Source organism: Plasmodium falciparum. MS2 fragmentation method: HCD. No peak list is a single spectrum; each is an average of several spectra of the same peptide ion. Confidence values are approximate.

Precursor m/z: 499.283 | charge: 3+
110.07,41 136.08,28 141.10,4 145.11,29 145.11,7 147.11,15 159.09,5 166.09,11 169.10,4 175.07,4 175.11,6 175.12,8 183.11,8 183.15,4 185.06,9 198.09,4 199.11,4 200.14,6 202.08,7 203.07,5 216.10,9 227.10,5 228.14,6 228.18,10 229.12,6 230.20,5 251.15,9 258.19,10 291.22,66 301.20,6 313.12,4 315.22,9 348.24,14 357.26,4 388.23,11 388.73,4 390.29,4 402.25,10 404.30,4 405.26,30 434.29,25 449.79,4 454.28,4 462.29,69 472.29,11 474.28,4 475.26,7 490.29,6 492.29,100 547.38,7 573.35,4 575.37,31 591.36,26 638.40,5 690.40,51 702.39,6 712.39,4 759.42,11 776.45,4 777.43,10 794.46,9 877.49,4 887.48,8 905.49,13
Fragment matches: tag ion 145.11, internal-DS-28 175.07, internal-DS-18 185.06, internal-SQ-18 198.09, internal-QV-28 200.14, internal-SN 202.08, internal-DS 203.07, internal-SQ 216.10, internal-QV 228.14, internal-ID 229.12, a1 230.20, b1 258.19, y1 291.22, b2 315.22, y2-17 388.23, y2 405.26, a3 434.29, b3 462.29, y3-18 474.28, y3-17 475.26, y3 492.29, a4 547.38, y4-18 573.35, b4 575.37, y4 591.36, b5 690.40, y5-17 702.39, b6-18 759.42, b6 777.43, a7 877.49, b7-18 887.48, b7 905.49
First choice: (itraq4)-LGFIDSQVSNK(itraq4) - 99%
Cleavages seen: 10 of 10